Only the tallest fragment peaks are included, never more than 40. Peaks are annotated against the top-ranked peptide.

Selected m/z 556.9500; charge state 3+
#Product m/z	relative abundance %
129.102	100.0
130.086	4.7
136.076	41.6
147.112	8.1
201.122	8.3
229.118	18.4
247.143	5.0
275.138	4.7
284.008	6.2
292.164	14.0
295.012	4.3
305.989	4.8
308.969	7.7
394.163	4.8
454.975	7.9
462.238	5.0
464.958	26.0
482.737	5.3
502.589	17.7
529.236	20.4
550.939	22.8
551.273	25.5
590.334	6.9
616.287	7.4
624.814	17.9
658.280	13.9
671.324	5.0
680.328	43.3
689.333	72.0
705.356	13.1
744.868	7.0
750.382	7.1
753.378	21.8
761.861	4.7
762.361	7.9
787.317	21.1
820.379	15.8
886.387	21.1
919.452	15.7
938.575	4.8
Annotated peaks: y1-H2O = 129.10; y1-NH3 = 130.09; imm(Y) = 136.08; y1 = 147.11; b2-NH3 = 275.14; b2 = 292.16; y3 = 462.24; b8(2+) = 482.74; y12(3+) = 502.59; precursor-H2O(3+) = 550.94; precursor-NH3(3+) = 551.27; y4 = 590.33; y10(2+) = 624.81; y11-H2O(2+) = 680.33; y11(2+) = 689.33; y5 = 705.36; y12-NH3(2+) = 744.87; b6 = 750.38; y12(2+) = 753.38; b12(2+) = 761.86; b12(2+) M+1 = 762.36; y6 = 820.38; y7 = 919.45
Interpretation: YKENSKVDDKWEK, probability 0.90
Modified residues: none
Formula: C74H113N19O25
Theoretical neutral mass: 1667.8155 Da
Protein match: Vacuolar protein sorting-associated protein 35 (VPS35, Q96QK1)
Position in protein: 543-555
Taxon: Homo sapiens
Neutral mass: 1667.828 Da
Order not shown by the fragments: N4-K6, W11-E12

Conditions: Biological source: Homo sapiens. Digestion of the proteins employed trypsin. The method of fragmentation was HCD.